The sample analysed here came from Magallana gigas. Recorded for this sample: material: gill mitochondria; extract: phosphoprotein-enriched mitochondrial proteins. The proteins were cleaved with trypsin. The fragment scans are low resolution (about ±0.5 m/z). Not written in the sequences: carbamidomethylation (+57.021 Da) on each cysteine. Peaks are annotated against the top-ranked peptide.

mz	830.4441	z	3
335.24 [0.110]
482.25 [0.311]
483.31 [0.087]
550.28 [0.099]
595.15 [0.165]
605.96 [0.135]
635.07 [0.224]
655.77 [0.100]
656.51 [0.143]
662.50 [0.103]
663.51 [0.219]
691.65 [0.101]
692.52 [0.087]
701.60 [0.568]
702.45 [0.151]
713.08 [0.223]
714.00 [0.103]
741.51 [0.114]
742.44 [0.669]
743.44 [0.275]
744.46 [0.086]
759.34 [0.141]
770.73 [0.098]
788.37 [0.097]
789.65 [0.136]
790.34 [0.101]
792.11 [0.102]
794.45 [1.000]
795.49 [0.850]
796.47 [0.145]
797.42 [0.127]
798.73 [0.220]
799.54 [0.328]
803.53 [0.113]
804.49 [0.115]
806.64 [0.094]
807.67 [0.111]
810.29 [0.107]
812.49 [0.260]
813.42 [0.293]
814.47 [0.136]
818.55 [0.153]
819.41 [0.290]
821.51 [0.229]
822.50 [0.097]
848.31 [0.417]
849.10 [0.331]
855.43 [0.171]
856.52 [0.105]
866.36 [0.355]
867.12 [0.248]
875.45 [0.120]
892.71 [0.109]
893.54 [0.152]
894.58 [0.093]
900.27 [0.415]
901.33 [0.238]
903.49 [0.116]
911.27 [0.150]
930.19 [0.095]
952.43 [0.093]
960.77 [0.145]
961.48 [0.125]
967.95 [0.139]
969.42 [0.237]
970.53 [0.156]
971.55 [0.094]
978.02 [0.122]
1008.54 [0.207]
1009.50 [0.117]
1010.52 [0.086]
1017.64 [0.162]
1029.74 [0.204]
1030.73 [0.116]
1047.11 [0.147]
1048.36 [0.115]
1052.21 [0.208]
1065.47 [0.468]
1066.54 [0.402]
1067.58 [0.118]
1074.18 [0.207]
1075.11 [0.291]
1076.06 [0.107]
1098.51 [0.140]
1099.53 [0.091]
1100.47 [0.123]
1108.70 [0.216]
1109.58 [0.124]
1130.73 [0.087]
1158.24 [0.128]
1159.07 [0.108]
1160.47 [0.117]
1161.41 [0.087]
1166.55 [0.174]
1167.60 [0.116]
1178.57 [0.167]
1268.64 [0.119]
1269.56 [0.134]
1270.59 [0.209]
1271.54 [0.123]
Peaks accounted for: 550.28: y4, 794.45: y6 +PF, 893.54: y7 +V, 1008.54: y8 +D, 1065.47: y9 +G, 1166.55: y10 +T, 978.02: y17(2+), 605.96: b11(2+), 662.50: b12(2+) +L, 713.08: b13(2+) +T, 741.51: b14(2+) +G, 848.31: b16(2+) +DV, 1052.21: b19(2+) +PFY, 1108.70: b20(2+) +I, 1158.24: b21(2+) +V, 875.45: b8 or y7-18, 894.58: y7 M+1, 1009.50: y8 M+1, 1066.54: y9 M+1, 1167.60: y10 M+1
Rank 1: LNHAVQIVGYDLTGDVPFYIVR (confidence 0.99)
Mods: none
Formula: C116H177N29O32
Precursor error: -0.4 ppm
Intensity explained: 24%
Cleavages seen: 11 of 21
Protein match: Peptidase C1A papain C-terminal domain-containing protein (A0A8W8LDC5)
Location: 262-283